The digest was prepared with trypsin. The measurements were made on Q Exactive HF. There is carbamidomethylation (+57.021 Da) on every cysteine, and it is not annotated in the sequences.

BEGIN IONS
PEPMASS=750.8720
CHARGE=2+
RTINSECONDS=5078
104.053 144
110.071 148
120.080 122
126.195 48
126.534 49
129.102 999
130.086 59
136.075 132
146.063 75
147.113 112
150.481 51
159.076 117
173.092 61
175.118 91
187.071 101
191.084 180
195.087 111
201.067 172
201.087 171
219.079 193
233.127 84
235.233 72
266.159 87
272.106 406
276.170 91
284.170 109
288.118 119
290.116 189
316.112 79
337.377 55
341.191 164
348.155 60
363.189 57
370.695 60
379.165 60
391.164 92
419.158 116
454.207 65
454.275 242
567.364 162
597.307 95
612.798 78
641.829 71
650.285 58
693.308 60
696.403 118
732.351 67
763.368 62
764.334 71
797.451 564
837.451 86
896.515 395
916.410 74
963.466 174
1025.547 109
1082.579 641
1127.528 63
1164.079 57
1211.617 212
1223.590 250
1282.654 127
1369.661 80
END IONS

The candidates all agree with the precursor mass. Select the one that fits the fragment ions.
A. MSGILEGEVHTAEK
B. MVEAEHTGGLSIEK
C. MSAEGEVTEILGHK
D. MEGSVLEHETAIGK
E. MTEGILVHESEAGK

Final answer: C, MSAEGEVTEILGHK.

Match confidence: 99%
Peak labels: 147.113 is y1; 284.170 is y2; 341.191 is y3; 454.275 is y4; 567.364 is y5; 696.403 is y6; 797.451 is y7; 896.515 is y8; 1025.547 is y9; 1082.579 is y10; 1211.617 is y11; 1282.654 is y12; 641.829 is y12^2+; 219.079 is b2; 290.116 is b3; 419.158 is b4; 129.102 is y1-18; 130.086 is y1-17; 266.159 is y2-18; 597.307 is y11-18^2+; 201.067 is b2-18; 272.106 is b3-18; 191.084 is a2; 391.164 is a4; 159.076 is internal-SA; 173.092 is internal-AE-28; 187.071 is internal-EG; 195.087 is internal-GH; 201.087 is internal-AE; 288.118 is internal-SAE; 316.112 is internal-EGE; 104.053 is M immonium; 110.071 is H immonium